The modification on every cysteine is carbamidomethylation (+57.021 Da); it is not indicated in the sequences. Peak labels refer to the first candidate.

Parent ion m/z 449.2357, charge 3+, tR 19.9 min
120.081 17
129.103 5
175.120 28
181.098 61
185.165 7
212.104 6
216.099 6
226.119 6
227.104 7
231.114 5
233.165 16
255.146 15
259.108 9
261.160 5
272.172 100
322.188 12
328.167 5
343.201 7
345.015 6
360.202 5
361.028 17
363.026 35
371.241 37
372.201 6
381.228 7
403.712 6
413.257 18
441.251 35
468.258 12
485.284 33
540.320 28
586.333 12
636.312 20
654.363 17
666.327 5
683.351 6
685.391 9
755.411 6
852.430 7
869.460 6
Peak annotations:
175.120,y1
272.172,y2
371.241,y3
485.284,y4
586.333,y5
255.146,y2-NH3
468.258,y4-NH3
683.351,y6-NH3
259.108,a2
216.099,int(NT)
233.165,int(FI-CO)
261.160,int(FI)
120.081,imm. F
Likeliest peptide: [+42.0106]-PM[+15.9949]FIVNTNVPR
Confidence: 0.99
Other contenders: none in contention
Modifications: acetylation on the N-terminus and oxidation on M2; Elemental formula: C60H96N16O17S; Intensity explained: 46%; Backbone bonds with an ion: 5 of 10; From protein: Macrophage migration inhibitory factor (MIF, P14174); Protein positions: 2-12; Residues whose order the peaks leave open: P1-N6

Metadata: The sample analysed here came from Homo sapiens. Sample details: material: sperm; extract: acid-extracted protamines, gel bands of protamine 1 and 2. Proteolysis was carried out with trypsin. Source instrument: Orbitrap Fusion Lumos.